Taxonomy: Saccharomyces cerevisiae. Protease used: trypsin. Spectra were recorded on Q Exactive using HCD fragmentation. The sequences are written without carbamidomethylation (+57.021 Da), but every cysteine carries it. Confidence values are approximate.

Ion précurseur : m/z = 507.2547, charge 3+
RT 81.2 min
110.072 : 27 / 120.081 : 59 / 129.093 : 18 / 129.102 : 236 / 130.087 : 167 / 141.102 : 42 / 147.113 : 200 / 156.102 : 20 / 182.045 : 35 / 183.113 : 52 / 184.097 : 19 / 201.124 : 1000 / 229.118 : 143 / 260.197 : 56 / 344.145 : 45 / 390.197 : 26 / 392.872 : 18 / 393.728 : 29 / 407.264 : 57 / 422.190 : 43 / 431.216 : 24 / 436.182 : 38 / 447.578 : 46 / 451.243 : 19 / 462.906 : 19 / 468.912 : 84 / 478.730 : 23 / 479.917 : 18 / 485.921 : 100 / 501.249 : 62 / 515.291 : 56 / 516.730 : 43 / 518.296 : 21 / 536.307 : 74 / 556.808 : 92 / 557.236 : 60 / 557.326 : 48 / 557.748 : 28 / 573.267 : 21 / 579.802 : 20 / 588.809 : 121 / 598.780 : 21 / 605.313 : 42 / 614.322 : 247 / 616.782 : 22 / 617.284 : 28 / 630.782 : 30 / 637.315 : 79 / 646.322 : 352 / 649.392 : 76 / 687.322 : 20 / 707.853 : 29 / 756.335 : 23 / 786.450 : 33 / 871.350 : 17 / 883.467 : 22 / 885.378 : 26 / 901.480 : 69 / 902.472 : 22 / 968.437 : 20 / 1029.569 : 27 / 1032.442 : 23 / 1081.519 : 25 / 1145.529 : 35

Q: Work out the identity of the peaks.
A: 147.11 -> y1 +K; 260.20 -> y2 +L; 407.26 -> y3 +F; 536.31 -> y4 +E; 649.39 -> y5 +L; 786.45 -> y6 +H; 393.73 -> y6++; 901.48 -> y7 +D; 451.24 -> y7++; 1029.57 -> y8 +K; 515.29 -> y8++; 588.81 -> y9++ +M(+15.99); 392.87 -> y9+++; 646.32 -> y10++ +D; 431.22 -> y10+++; 468.91 -> y11+++ +L; 229.12 -> b2 +DL; 344.15 -> b3 +D; 871.35 -> b7; 436.18 -> b7++; 630.78 -> b10++ +LEF; 687.32 -> b11++ +L; 129.10 -> y1-H2O; 130.09 -> y1-NH3; 518.30 -> y4-H2O; 883.47 -> y7-H2O; 556.81 -> y9-CH4SO++; 579.80 -> y9-H2O++; 614.32 -> y10-CH4SO++; 637.32 -> y10-H2O++; 201.12 -> a2; 485.92 -> prec-CH4SO+++; 501.25 -> prec-H2O+++; 110.07 -> imm. H; 120.08 -> imm. F

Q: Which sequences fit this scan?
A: DLDM(+15.99)KDHLEFLK, 0.99